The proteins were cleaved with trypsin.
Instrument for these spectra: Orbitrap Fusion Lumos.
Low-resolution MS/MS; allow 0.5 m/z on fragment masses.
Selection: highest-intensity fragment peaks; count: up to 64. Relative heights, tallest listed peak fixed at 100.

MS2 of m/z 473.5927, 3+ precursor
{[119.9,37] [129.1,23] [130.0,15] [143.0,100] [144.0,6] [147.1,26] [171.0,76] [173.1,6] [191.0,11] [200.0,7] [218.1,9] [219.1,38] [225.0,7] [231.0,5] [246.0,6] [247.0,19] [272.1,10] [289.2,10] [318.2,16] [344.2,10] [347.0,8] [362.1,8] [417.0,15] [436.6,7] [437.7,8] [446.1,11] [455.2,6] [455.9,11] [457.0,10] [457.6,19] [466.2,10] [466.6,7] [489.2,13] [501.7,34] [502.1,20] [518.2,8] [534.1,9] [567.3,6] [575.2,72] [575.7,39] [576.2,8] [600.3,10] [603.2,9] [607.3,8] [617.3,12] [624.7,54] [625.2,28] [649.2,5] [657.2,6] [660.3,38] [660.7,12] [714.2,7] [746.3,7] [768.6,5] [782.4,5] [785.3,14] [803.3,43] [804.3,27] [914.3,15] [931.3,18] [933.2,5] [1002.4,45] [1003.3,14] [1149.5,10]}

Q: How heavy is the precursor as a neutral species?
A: By the relation M = (m/z − 1.00728) × 3, M is 1417.756 Da.

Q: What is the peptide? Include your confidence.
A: VAVFAQGEKAEAAK
How sure: 0.99

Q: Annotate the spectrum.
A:
- a2, 143.0
- b2, 171.0
- y11^2+, 575.2
- y12^2+, 624.7
- y10, 1002.4
- y8, 803.3
- y13^2+, 660.3
- immonium F, 119.9
- y8 iso1, 804.3
- y1, 147.1
- y1-18, 129.1
- y10^2+, 502.1
- y9, 931.3
- b4, 417.0
- y8-18 or b8-17, 785.3
- y10 iso1, 1003.3
- y5, 489.2
- y6, 617.3
- y6-17, 600.3
- y3-17, 272.1
- y3, 289.2
- y11, 1149.5
- y2, 218.1
- y7, 746.3
- y9^2+, 466.6
- y2-18, 200.0

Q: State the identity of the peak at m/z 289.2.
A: For m/z 289.2, the assignment is y3: the last 3 residues (AAK), charge 1+.

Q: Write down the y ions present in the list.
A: y1, y2, y3, y5, y6, y7, y8, y9, y10, y11, y12 and y13.